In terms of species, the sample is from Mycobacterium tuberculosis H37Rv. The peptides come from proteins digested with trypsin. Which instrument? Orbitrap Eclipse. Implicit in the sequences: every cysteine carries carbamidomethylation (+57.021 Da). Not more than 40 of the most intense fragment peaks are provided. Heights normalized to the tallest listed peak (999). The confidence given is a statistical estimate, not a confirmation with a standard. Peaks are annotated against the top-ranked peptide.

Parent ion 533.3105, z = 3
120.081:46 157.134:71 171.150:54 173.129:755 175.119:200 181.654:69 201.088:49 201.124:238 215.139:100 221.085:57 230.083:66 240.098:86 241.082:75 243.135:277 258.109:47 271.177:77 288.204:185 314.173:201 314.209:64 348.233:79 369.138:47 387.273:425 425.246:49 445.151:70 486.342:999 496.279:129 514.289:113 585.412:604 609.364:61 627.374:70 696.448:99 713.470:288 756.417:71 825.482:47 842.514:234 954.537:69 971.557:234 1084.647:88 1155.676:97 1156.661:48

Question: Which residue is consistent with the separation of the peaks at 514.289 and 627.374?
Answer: The match is leucine or isoleucine (L/I): gap 113.085, residue mass 113.084.

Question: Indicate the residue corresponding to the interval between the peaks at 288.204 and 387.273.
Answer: gap=99.069; residue=valine (V); residue mass=99.068

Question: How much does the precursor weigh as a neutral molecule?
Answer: The expression (m/z − 1.00728) × 3 evaluates to 1596.910 Da.

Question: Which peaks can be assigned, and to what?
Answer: 173.129 a2 | 175.119 y1 | 201.088 int EA | 201.124 b2 | 215.139 int LE-CO | 240.098 int EQ-H2O | 243.135 int LE | 258.109 int EQ | 271.177 y2-NH3 | 288.204 y2 | 314.173 int LEA | 314.209 b3 | 387.273 y3 | 425.246 b4-H2O | 486.342 y4 | 496.279 b5-H2O | 514.289 b5 | 585.412 y5 | 609.364 b6-H2O | 627.374 b6 | 696.448 y6-NH3 | 713.470 y6 | 756.417 b7 | 825.482 y7-NH3 | 842.514 y7 | 954.537 y8-NH3 | 971.557 y8 | 1084.647 y9 | 1155.676 y10

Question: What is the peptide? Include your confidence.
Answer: SILEALEEQVVVLR, near certain, 99%